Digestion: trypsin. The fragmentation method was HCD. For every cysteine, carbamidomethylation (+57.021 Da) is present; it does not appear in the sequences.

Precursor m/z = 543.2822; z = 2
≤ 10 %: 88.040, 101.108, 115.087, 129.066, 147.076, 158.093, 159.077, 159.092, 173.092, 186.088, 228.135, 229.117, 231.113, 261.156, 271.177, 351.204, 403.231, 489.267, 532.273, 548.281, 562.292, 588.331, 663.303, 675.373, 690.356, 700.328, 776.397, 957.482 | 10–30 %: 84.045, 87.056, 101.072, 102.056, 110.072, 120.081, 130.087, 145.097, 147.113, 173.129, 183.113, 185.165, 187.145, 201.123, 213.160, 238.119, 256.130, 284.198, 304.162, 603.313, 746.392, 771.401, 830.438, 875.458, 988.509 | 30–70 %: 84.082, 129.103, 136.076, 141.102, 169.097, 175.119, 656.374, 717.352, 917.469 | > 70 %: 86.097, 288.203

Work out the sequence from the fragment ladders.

The precursor m/z of 543.2822 at charge 2+ translates to a neutral mass of 1084.550 Da.

y-ion ladder, read starting at the C-terminus, from H2O plus a proton (19.018):
y1 175.119: +156.101 = R
y2 288.203: +113.084 = L/I
y3 403.231: +115.028 = D
y4 532.273: +129.042 = E
y5 603.313: +71.040 = A
y6 717.352: +114.039 = N
y7 830.438: +113.086 = L/I
y8 917.469: +87.031 = S
y9 988.509: +71.040 = A
Mass difference, last y ion to MH+: 97.05 = P

From the N-terminus, the b series, with one proton (1.007) as its origin:
b2 169.097: +168.090 = perhaps A + P (order unknown)
b3 256.130: +87.033 = S

Peptide matched to the spectrum: PASLNAEDIR, computed mass 1084.551 Da. Note that the steps do not separate L from I.

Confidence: high
Peak annotations:
175.119,y1 +R
288.203,y2 +I
403.231,y3 +D
532.273,y4 +E
603.313,y5 +A
717.352,y6 +N
830.438,y7 +L
917.469,y8 +S
988.509,y9 +A
169.097,b2 +PA
256.130,b3 +S
158.093,y1-NH3
271.177,y2-NH3
700.328,y6-NH3
238.119,b3-H2O
351.204,b4-H2O
141.102,a2
228.135,a3
159.077,internal AS
173.129,internal SL-CO
183.113,internal SL-H2O
186.088,internal NA
201.123,internal SL
229.117,internal DI
84.045,imm. E-H2O
86.097,imm. L/I
87.056,imm. N
88.040,imm. D
102.056,imm. E